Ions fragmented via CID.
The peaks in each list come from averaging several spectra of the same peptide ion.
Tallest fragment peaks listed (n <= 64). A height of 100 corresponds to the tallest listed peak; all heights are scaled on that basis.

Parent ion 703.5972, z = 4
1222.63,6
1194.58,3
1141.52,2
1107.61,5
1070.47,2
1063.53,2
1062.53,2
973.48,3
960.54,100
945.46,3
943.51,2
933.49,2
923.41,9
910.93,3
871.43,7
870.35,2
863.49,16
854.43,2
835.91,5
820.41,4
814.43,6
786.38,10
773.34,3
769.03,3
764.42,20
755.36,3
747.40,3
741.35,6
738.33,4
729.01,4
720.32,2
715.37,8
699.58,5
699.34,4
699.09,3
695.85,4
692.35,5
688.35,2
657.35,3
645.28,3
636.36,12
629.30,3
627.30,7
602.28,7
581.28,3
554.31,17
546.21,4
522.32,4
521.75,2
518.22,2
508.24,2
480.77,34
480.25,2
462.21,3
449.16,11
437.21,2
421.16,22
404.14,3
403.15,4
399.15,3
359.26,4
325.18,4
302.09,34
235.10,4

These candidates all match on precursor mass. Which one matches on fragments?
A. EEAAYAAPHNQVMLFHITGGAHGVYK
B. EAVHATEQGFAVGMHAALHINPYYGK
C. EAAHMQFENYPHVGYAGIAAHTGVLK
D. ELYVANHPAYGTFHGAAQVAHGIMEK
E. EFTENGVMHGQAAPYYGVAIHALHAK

Answer: B
Totals of matched b and y ions: 0 for A, 17 for B, 4 for C, 0 for D and 1 for E.

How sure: secure
Identified fragments: 786.38 y14^2+, 923.41 b9, 871.43 y16^2+, 627.30 y5, 741.35 y6, 692.35 y12^2+, 835.91 y15^2+, 699.58 precursor-H2O^4+ 13C2, 738.33 b7, 325.18 internal INP, 699.34 precursor-H2O^4+ 13C, 729.01 b21^3+, 910.93 b18^2+, 699.09 precursor-H2O^4+, 462.21 b9^2+, 973.48 y18^2+, 508.24 b5, 480.25 a5, 1070.47 b10, 854.43 y7, 720.32 b7-H2O, 437.21 b4, 1141.52 b11